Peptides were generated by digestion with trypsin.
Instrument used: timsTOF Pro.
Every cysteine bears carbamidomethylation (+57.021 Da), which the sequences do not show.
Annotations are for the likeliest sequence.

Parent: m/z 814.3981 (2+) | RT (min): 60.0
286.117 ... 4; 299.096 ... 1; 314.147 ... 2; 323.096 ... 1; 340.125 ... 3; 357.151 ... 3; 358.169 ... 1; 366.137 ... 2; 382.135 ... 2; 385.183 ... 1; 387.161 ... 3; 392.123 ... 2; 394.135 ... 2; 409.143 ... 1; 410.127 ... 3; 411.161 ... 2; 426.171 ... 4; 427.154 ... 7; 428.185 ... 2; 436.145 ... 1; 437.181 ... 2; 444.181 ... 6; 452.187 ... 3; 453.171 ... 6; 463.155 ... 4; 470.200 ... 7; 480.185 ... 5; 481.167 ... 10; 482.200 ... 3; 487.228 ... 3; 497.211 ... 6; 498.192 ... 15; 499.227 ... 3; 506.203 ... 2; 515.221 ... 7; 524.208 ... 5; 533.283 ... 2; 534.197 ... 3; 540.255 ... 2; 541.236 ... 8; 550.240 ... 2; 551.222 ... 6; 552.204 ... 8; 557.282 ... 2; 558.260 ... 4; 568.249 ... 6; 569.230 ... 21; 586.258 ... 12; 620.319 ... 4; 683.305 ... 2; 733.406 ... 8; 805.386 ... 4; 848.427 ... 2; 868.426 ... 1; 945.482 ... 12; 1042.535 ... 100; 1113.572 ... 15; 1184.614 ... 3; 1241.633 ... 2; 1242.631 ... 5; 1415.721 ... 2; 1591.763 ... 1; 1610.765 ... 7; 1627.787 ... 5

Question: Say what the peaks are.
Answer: y9 1042.535; b7-NH3 569.230; b6-NH3 498.192; y10 1113.572; y8 945.482; b7 586.258; y6 733.406; b5-NH3 427.154; b6 515.221; b7-H2O 568.249; b6-H2O 497.211; b5 444.181; precursor 1627.787; precursor-H2O^2 805.386; y5 620.319; NNG internal 286.117; a7 558.260; b5-H2O 426.171; y11 1184.614; a6 487.228; b4 387.161; NNGA internal 357.151; y12 1241.633; y7 848.427; y10^2 557.282; NGAA internal 314.147; y4 533.283; b8 683.305

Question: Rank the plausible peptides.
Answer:
  ASNNGAAPPDLSCVVR [high]

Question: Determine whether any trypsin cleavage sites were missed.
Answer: None were missed.

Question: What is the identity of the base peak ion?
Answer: You are looking at y9 at m/z 1042.535, which corresponds to the last 9 residues (PPDLSCVVR), charge 1+.